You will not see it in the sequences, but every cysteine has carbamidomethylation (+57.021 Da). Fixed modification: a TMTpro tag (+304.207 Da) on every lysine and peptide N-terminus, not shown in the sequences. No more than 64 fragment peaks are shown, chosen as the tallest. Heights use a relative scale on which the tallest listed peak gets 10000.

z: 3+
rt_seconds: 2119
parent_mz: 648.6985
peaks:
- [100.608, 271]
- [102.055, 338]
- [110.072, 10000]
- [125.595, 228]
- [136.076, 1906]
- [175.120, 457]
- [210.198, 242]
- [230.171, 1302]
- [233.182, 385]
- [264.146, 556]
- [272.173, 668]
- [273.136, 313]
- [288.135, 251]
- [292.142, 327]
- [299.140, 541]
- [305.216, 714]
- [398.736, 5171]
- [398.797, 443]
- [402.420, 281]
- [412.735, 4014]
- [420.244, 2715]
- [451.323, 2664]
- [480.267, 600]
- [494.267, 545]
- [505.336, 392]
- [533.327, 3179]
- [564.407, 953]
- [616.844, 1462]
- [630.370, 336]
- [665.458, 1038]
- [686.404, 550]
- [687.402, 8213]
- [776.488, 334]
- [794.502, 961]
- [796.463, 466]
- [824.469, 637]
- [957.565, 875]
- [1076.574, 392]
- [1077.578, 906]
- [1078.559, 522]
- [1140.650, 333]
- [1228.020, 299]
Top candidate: DLPGHYYETLK [high, 99%]
PTMs: only the fixed ones
Elemental formula: C78[13C]14H140N16[15N]4O25
Theoretical neutral mass: 1943.0650 Da
Bond coverage: 9 of 10
Neutral mass: 1943.074 Da
Residues whose order the peaks leave open: P3-G4
Assignments: 110.07 (imm H); 687.40 (b4+); 412.74 (b5++); 533.33 (b2+); 420.24 (b1+); 451.32 (y1+); 136.08 (imm Y); 665.46 (y3+); 794.50 (y4+); 564.41 (y2+); 957.57 (y5+); 305.22 (whole tag); 824.47 (b5+); 494.27 (b6++); 796.46 (a5+); 505.34 (a2+); 102.06 (imm E); 776.49 (y4-H2O+); 292.14 (internal PGH)

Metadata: Species sampled: Mus musculus. Recorded for this sample: material: medial prefrontal cortex. Peptides were produced with trypsin as the protease. Mass spectrometer used: Orbitrap Fusion Lumos.